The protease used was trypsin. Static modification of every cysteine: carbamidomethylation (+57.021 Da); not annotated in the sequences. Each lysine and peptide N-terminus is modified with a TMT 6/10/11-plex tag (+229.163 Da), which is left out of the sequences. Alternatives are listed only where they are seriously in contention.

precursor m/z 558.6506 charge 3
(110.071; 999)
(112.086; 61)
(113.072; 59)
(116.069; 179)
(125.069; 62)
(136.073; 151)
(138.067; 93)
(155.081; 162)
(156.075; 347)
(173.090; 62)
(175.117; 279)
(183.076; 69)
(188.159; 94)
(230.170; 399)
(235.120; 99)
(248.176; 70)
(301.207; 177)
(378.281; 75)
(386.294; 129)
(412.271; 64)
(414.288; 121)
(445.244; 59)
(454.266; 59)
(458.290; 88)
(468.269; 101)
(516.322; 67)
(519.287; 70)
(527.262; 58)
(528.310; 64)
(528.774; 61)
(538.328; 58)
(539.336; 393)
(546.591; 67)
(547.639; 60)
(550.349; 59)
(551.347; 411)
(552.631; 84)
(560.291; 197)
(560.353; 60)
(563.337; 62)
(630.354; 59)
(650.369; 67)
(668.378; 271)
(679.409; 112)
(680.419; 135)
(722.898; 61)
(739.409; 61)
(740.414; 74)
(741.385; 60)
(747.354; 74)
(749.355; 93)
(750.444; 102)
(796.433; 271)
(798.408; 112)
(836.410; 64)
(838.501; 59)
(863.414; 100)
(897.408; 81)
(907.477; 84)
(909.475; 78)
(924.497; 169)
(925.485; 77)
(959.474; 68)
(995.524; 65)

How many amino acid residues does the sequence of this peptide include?
11 amino acid residues.

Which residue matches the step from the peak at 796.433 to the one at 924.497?
The spacing comes out at 128.064. That corresponds to glutamine (Q), residue mass 128.059.

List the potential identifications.
#1 ALHQAQGAEYK | very high

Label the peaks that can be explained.
539.336 → y2
668.378 → y3
739.409 → y4
796.433 → y5
924.497 → y6
995.524 → y7
301.207 → b1
414.288 → b2
551.347 → b3
679.409 → b4
750.444 → b5
468.269 → b7++
650.369 → y3-H2O
907.477 → y6-NH3
386.294 → a2
110.071 → immonium H
136.073 → immonium Y
230.170 → cleaved tag